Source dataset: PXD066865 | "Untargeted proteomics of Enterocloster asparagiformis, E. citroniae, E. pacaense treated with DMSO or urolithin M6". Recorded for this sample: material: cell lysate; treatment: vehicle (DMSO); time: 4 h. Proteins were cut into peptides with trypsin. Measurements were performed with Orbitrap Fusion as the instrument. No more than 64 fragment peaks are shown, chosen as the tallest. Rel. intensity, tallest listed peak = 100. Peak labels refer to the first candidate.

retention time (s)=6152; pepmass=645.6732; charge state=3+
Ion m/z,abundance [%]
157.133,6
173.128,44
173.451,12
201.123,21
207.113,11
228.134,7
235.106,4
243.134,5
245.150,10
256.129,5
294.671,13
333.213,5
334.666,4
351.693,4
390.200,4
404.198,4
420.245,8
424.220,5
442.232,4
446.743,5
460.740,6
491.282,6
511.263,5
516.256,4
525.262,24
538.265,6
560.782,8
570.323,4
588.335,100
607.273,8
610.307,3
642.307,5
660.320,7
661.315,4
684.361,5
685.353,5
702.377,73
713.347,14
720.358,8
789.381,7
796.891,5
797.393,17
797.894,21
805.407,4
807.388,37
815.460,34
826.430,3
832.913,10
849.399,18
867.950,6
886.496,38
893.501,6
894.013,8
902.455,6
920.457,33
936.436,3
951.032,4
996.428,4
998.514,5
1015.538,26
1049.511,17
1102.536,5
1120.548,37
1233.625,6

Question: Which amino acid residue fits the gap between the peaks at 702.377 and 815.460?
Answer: Gap: 113.083 | Match: leucine or isoleucine (L/I) | Residue mass: 113.084

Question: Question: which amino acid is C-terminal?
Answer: Lysine, i.e. K.

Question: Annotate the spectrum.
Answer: 333.213 [y3], 420.245 [y4], 491.282 [y5], 588.335 [y6], 294.671 [y6++], 702.377 [y7], 351.693 [y7++], 815.460 [y8], 886.496 [y9], 1015.538 [y10], 867.950 [y16++], 201.123 [b2], 660.320 [b6], 807.388 [b7], 404.198 [b7++], 460.740 [b8++], 1049.511 [b9], 525.262 [b9++], 1120.548 [b10], 560.782 [b10++], 1233.625 [b11], 570.323 [y6-H2O], 684.361 [y7-H2O], 685.353 [y7-NH3], 998.514 [y10-NH3], 642.307 [b6-H2O], 789.381 [b7-H2O], 902.455 [b8-H2O], 516.256 [b9-H2O++], 1102.536 [b10-H2O], 173.128 [a2], 228.134 [internal-LN], 243.134 [internal-LE], 256.129 [internal-PAS], 390.200 [internal-EFL], 442.232 [internal-PASSV]

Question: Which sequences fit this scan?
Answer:
- TVDKSEFLEALNPASSVK	almost certain

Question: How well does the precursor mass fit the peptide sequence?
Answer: Theoretical m/z = 645.6738, thus error = -1.0 ppm.